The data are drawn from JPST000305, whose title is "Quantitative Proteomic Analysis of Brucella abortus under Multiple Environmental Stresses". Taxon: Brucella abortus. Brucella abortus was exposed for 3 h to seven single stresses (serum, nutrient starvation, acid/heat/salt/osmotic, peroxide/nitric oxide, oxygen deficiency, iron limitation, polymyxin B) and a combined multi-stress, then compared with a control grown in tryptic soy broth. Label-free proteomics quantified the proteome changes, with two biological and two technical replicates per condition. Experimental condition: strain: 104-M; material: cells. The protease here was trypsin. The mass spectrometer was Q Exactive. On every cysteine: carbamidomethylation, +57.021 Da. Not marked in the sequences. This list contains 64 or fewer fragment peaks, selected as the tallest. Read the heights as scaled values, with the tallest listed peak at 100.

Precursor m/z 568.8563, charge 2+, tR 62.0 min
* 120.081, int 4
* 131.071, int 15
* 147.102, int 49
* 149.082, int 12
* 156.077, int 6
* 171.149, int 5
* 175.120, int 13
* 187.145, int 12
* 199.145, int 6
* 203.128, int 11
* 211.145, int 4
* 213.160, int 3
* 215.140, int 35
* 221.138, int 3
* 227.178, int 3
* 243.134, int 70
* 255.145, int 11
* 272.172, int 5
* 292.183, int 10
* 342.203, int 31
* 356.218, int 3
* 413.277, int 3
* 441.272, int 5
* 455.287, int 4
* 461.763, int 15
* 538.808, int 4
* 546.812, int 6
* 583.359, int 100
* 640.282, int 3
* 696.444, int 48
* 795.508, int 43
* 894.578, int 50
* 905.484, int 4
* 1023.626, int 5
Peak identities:
int. VV-CO	171.15
y_1+	175.12
int. VV	199.15
int. LP	211.15
int. VL	213.16
a_2+	215.14
b_2+	243.13
y_2-NH3+	255.15
y_2+	272.17
y_5++	292.18
b_3+	342.20
a_4+	413.28
b_4+	441.27
y_5+	583.36
y_6+	696.44
y_7+	795.51
y_8+	894.58
y_9+	1023.63
Ranked matches:
* LEVVLPTLPR | 0.99
Monoisotopic mass: 1135.6965 Da
Error: +1.4 ppm
Organism: Brucella abortus
Residues whose order the peaks leave open: P6-L8